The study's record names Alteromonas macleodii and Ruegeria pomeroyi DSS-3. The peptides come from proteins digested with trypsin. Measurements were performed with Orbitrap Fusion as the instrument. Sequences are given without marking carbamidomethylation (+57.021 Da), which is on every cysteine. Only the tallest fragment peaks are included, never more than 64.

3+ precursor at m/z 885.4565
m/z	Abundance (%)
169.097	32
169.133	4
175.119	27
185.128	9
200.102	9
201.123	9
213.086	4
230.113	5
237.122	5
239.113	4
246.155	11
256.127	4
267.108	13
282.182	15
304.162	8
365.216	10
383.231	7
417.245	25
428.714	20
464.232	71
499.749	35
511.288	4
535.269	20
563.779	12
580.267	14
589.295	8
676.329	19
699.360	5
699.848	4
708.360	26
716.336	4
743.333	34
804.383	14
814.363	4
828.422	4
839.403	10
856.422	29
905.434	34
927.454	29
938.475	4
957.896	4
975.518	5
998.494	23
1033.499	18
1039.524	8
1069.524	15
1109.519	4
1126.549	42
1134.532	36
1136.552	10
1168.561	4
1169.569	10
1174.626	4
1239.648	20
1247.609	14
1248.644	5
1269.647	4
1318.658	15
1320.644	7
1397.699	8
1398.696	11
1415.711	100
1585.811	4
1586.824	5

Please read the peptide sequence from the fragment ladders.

At charge 3+, a precursor m/z of 885.4565 gives a neutral mass of 2653.348 Da.

y ladder (C-terminus first), start = water + proton (19.018):
y1 175.119: +156.101 = R
y2 304.162: +129.043 = E
y3 417.245: +113.083 = L/I
y5 589.295: +172.050 = tentatively D + G, order unknown
y6 676.329: +87.034 = S
y7 804.383: +128.054 = Q
y8 905.434: +101.051 = T
y9 1033.499: +128.065 = Q
y10 1134.532: +101.033 = T
y11 1247.609: +113.077 = L/I
y12 1318.658: +71.049 = A
y13 1415.711: +97.053 = P
y15 1585.811: +170.100 = tentatively A + V, or G + L/I, order unknown
The last y ion falls 1068.54 short of MH+, which corresponds to a stretch that the mass alone does not identify

The b series goes from the N-terminus, and its starting value is a proton (1.007):
b2 267.108: +266.101 = tentatively E + H, order unknown
b? 580.267: +313.159 = a stretch that the mass alone does not identify
b? 743.333: +163.066 = Y
b? 856.422: +113.089 = L/I
b? 927.454: +71.032 = A
b? 998.494: +71.040 = A
b? 1069.524: +71.030 = A
b? 1126.549: +57.025 = G
b? 1239.648: +113.099 = L/I

These singly charged ions give only part of the sequence: (266.101 Da)(313.159 Da)YLAAAGLPALTQTQS(172.050 Da)LER. Mass does not tell L from I, so L stands for either.

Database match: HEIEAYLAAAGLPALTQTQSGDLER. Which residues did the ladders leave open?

266.101: HE, 266.102 by calculation
313.159: IEA, 313.164 by calculation
172.050: GD, 172.048 by calculation
The peptide's calculated mass is 2653.335 Da.

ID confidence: fairly high
Peaks accounted for:
y1 +R: 175.119
y2 +E: 304.162
y3 +L: 417.245
y5 +GD: 589.295
y6 +S: 676.329
y7 +Q: 804.383
y8 +T: 905.434
y9 +Q: 1033.499
y10 +T: 1134.532
y11 +L: 1247.609
y12 +A: 1318.658
y13 +P: 1415.711
y13++: 708.360
y15 +GL: 1585.811
b2 +HE: 267.108
b5 +IEA: 580.267
b6 +Y: 743.333
b7 +L: 856.422
b7++: 428.714
b8 +A: 927.454
b8++: 464.232
b9 +A: 998.494
b9++: 499.749
b10 +A: 1069.524
b10++: 535.269
b11 +G: 1126.549
b11++: 563.779
b12 +L: 1239.648
y13-H2O: 1397.699
y13-NH3: 1398.696
y13-H2O++: 699.360
y13-NH3++: 699.848
a2: 239.113
a7: 828.422
PA internal: 169.097
LA internal: 185.128
AAG internal: 200.102
TQ internal: 230.113
LPA internal: 282.182
PALT internal: 383.231
PALTQ internal: 511.288
y15 isotope: 1586.824